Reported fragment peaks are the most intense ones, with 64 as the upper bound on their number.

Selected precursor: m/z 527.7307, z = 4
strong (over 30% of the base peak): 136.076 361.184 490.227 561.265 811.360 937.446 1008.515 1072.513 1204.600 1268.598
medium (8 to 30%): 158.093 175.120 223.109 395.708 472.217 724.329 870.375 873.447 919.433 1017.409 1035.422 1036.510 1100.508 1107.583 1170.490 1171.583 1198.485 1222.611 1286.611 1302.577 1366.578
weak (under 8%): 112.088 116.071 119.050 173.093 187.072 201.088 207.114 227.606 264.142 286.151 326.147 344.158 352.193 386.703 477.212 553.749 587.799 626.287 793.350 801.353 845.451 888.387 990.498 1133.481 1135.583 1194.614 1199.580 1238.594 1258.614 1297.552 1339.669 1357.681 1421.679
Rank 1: RS[Phospho]SRPHSM[Oxidation]YVSYAEGER - 0.55 / RSS[Phospho]RPHSM[Oxidation]YVSYAEGER - 0.45
The site of the modification is ambiguous.
Organism: Exaiptasia diaphana | Precursor neutral mass: 2106.894 Da
Matched peaks under the best match: 112.09 = imm(R-NH3), 136.08 = imm(Y), 158.09 = y1-NH3, 173.09 = internal AE-CO, 175.12 = y1, 187.07 = internal EG, 201.09 = internal AE, 286.15 = y2-H2O, 344.16 = y3-NH3, 352.19 = b6-H3PO4++, 361.18 = y3, 395.71 = b7-H3PO4++, 472.22 = y4-H2O, 490.23 = y4, 561.27 = y5, 724.33 = y6, 793.35 = y7-H2O, 801.35 = b6, 811.36 = y7, 870.38 = b7-H2O, 888.39 = b7, 937.45 = b8-H3PO4, 1017.41 = b8-H2O, 1035.42 = b8, 1100.51 = b9-H3PO4, 1170.49 = a9, 1198.49 = b9, 1199.58 = b10-H3PO4, 1286.61 = b11-H3PO4, 1297.55 = b10, 1366.58 = b11-H2O

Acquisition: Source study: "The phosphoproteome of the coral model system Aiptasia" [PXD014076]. The sample under study is from Exaiptasia diaphana. Experimental condition: material: whole anemones; extract: TiO2 phosphopeptide enrichment after high pH fractionation. Proteins were proteolysed with trypsin. Fragment m/z values are singly charged equivalents where a charge could be assigned, and as recorded otherwise.